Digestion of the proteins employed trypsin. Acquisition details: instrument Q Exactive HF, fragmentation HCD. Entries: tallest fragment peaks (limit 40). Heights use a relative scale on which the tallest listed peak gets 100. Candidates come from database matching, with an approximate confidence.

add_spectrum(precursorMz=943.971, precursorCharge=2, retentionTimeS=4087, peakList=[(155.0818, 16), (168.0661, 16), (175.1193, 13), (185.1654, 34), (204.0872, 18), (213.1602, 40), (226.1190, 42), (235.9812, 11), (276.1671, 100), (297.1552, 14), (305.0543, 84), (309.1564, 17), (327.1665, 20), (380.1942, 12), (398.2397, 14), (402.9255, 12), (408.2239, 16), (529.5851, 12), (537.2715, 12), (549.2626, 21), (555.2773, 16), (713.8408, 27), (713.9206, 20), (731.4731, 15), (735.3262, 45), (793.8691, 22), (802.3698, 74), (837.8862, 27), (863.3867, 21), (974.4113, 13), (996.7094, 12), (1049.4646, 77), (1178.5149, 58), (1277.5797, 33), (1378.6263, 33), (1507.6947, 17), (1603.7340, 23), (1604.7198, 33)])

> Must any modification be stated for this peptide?
No modifications to list.

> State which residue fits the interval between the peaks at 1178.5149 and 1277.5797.
They sit 99.0648 apart, and that matches valine (V) (residue mass 99.0684).

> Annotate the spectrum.
internal PG at 155.0818 | y1 at 175.1193 | a2 at 185.1654 | b2 at 213.1602 | internal APG at 226.1190 | y2 at 276.1671 | internal APGA at 297.1552 | internal PGAT at 327.1665 | y5 at 549.2626 | internal PGATVE at 555.2773 | y7 at 735.3262 | y15++ at 802.3698 | y16++ at 837.8862 | y8 at 863.3867 | y9 at 1049.4646 | y10 at 1178.5149 | y11 at 1277.5797 | y12 at 1378.6263 | y15 at 1603.7340

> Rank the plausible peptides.
LVAPGATVEWQGETGDTR (very strong)

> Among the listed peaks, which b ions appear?
b2.

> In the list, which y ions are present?
y1, y2, y5, y7, y8, y9, y10, y11, y12, y15 and y16.

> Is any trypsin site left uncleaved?
It has none.